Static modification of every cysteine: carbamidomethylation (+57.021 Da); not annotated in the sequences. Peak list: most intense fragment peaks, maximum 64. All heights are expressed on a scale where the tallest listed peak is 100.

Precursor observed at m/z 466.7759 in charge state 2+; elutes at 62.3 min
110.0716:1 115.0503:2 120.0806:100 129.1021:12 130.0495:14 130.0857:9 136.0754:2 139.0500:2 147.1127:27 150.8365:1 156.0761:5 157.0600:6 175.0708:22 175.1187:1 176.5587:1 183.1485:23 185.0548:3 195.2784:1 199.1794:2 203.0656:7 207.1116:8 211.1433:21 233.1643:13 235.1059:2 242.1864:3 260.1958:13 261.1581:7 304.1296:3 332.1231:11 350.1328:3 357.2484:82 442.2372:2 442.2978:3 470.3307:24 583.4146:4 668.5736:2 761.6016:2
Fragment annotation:
  147.1127 y1 +K
  260.1958 y2 +L
  357.2484 y3 +P
  470.3307 y4 +I
  583.4146 y5 +I
  203.0656 b2 +DS
  350.1328 b3 +F
  129.1021 y1-H2O
  130.0857 y1-NH3
  242.1864 y2-H2O
  185.0548 b2-H2O
  332.1231 b3-H2O
  175.0708 a2
  183.1485 internal IP-CO
  207.1116 internal SF-CO
  211.1433 internal IP
  233.1643 internal FI-CO
  235.1059 internal SF
  261.1581 internal FI
  120.0806 F immonium
ID: DSFIIPLK - firm
PTMs: none | Formula: C45H73N9O12 | Monoisotopic mass: 931.5379 Da | Share of listed intensity explained: 88% | Bonds covered: 6 of 7 | From protein: ATP-grasp domain-containing protein (HMPREF9195_02107, A0AA87TFT6) | Stretches of unproven order: D1-S2

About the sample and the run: Recorded for this sample: material: cell pellet. Proteolysis: trypsin. Instrument | Q Exactive.